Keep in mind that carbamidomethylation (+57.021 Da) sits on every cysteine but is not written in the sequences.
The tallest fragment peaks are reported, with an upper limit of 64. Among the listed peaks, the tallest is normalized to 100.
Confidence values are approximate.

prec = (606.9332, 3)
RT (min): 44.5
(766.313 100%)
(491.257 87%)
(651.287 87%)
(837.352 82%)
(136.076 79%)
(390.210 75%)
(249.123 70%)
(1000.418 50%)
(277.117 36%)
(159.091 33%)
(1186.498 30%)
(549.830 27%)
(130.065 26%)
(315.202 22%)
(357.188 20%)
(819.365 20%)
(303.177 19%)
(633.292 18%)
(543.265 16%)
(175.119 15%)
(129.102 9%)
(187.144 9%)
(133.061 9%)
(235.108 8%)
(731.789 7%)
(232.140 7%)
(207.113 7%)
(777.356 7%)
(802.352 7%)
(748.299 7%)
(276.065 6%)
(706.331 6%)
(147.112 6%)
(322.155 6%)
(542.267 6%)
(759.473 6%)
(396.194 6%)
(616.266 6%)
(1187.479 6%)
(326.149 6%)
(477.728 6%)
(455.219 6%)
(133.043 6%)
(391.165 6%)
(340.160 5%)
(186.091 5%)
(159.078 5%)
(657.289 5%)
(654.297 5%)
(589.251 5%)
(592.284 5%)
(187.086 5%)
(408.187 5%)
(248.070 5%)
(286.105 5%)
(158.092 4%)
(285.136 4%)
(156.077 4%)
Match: FENK[GG]WYADCTSAGR, probability 99%
Mods: a diglycine remnant of ubiquitin on K4
Chemical formula: C78H111N23O26S
Theoretical neutral mass: 1817.7791 Da
Error: -0.7 ppm
Intensity explained: 79%
Backbone bonds with an ion: 12 of 13
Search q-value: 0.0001
Protein match: Macrophage mannose receptor 1 (Mrc1, Q61830)
Residues: 174-187
Species: Mus musculus
Order not fixed by the main ion series: F1-E2
Peak labels:
133.043 C(cam) immonium
136.076 Y immonium
158.092 y1-NH3+
159.091 W immonium
175.119 y1+
207.113 int YA-CO
232.140 y2+
235.108 int YA
248.070 int DC-CO
249.123 a2+
276.065 int DC
277.117 b2+
303.177 y3+
326.149 y6++
357.188 int NK[GG]
390.210 y4+
391.165 b3+
491.257 y5+
543.265 int NK[GG]W
592.284 int K[GG]WY
616.266 b4-NH3+
633.292 b4+
651.287 y6+
706.331 int NK[GG]WY
748.299 y7-H2O+
766.313 y7+
802.352 b5-NH3+
837.352 y8+
1000.418 y9+
1186.498 y10+

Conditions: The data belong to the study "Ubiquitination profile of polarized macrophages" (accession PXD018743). Species: Mus musculus. Experimental condition: material: macrophages; treatment: interleukin-4; extract: K-ε-GG ubiquitin remnant peptide enrichment. The proteins had been digested by trypsin. How were the spectra acquired? On Q Exactive, using HCD.